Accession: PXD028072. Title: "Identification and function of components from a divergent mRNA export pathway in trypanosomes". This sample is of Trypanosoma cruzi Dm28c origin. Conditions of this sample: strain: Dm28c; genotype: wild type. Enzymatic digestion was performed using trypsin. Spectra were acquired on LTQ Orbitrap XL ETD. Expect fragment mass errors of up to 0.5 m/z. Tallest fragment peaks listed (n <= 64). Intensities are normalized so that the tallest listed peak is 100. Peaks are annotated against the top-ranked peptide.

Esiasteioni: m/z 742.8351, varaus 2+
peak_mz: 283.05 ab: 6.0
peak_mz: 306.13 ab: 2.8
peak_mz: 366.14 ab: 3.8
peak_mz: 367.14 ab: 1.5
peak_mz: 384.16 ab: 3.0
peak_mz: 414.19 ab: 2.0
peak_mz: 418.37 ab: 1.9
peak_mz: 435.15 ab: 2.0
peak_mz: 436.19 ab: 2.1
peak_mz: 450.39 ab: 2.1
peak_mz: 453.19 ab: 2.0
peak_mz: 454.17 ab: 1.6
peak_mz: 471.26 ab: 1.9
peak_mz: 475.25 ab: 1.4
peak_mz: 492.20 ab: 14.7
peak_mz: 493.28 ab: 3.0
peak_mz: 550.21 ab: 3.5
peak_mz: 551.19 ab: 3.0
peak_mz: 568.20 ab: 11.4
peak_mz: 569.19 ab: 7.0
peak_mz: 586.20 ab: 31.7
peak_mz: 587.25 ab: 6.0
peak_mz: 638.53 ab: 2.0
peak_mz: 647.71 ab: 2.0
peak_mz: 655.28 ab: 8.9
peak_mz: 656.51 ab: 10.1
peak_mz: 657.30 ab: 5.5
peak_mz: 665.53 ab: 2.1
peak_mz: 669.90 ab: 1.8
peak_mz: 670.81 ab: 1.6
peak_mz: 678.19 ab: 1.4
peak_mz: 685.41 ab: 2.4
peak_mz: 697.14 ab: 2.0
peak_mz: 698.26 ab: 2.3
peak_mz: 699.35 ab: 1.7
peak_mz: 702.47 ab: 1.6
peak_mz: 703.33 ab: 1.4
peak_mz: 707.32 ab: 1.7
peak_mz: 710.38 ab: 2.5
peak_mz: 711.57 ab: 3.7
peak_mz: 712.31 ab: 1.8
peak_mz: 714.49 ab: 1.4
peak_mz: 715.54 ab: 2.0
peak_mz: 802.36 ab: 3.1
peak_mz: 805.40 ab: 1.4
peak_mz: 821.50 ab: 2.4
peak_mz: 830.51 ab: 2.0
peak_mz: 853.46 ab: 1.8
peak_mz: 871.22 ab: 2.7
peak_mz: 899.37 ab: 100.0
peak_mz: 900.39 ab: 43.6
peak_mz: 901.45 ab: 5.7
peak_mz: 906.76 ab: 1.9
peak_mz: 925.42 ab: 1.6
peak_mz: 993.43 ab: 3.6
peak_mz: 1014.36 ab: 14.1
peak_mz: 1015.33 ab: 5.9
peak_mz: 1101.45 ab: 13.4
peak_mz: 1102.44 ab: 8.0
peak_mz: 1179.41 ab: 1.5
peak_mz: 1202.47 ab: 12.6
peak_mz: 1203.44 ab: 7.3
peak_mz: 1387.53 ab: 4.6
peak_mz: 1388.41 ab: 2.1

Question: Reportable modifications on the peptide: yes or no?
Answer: No modification to report.

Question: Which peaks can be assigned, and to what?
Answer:
ion	m/z
y2	306.13
y3	492.20
y4	655.28
y5	802.36
y6	899.37
y6++	450.39
y7	1014.36
y8	1101.45
y9	1202.47
y11	1387.53
b3	283.05
b4	384.16
b6	586.20
b9	993.43
b4-H2O	366.14
b5-H2O	453.19
b6-H2O	568.20
y3 isotope	493.28
b6 isotope	587.25
y6 isotope	900.39
y7 isotope	1015.33
y8 isotope	1102.44
y9 isotope	1203.44
y11 isotope	1388.41

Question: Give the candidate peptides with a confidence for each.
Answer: {"PGQTSDPFYWMR": "99%"}

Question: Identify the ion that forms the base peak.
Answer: m/z 899.37 is y6: the last 6 residues (PFYWMR), charge 1+.

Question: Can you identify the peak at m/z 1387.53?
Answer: At m/z 1387.53 the ion is y11, which denotes the last 11 residues (GQTSDPFYWMR), charge 1+.

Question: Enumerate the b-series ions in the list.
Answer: b3, b4, b6 and b9.